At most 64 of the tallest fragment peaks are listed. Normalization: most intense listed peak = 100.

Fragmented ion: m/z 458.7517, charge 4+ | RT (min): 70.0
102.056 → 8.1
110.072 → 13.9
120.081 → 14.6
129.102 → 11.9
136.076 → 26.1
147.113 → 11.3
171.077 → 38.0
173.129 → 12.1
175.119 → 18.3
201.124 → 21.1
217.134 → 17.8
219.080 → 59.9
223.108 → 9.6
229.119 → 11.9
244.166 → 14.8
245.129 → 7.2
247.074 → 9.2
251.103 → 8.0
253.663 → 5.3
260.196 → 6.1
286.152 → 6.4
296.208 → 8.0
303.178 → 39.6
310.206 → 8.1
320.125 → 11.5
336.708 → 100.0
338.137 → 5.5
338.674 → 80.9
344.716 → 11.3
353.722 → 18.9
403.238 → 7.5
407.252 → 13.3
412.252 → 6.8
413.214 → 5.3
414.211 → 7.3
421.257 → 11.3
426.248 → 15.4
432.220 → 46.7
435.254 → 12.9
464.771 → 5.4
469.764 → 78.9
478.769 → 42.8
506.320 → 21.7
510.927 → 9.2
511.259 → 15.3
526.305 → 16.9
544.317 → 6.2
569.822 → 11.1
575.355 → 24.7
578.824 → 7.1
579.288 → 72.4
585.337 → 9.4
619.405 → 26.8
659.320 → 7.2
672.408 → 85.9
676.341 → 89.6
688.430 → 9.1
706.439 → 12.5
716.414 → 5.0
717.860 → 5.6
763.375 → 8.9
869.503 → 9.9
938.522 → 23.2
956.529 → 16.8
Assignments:
102.056  Imm-E
110.072  Imm-H
120.081  Imm-F
136.076  Imm-Y
173.129  int. IS-CO
175.119  y1+
201.124  int. IS
217.134  int. PF-CO
223.108  int. SY-CO
245.129  int. PF
251.103  int. SY
253.663  b4++
286.152  y2-NH3+
303.178  y2+
310.206  b5++
320.125  int. SYS-H2O
338.137  int. SYS
338.674  y5++
344.716  b6-H2O++
353.722  b6++
407.252  b3+
414.211  y3-H2O+
426.248  b7-H2O++
432.220  y3+
435.254  b7++
469.764  b8-H2O++
478.769  b8++
506.320  b4+
526.305  b9-H2O++
569.822  b10-H2O++
578.824  b10++
579.288  y4+
619.405  b5+
659.320  y5-NH3+
676.341  y5+
688.430  b6-H2O+
706.439  b6+
763.375  y6+
869.503  b7+
938.522  b8-H2O+
956.529  b8+
Peptide call: IRHVISYSLSPFEQR
Estimated probability: 99%
Modified residues: none
Chemical formula: C83H130N24O23
Mass error: +2.0 ppm
Cleavages seen: 12 of 14
Source protein: Cytochrome b-c1 complex subunit 8 (Uqcrq, Q9CQ69)
Position in protein: 11-25
Protein's organism: Mus musculus
Observed mass: 1830.978 Da

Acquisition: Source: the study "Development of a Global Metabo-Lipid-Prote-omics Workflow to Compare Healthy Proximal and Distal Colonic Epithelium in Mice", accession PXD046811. The biological source of the sample is Mus musculus. The proteins had been digested by trypsin. Acquisition: HCD on Q Exactive HF-X.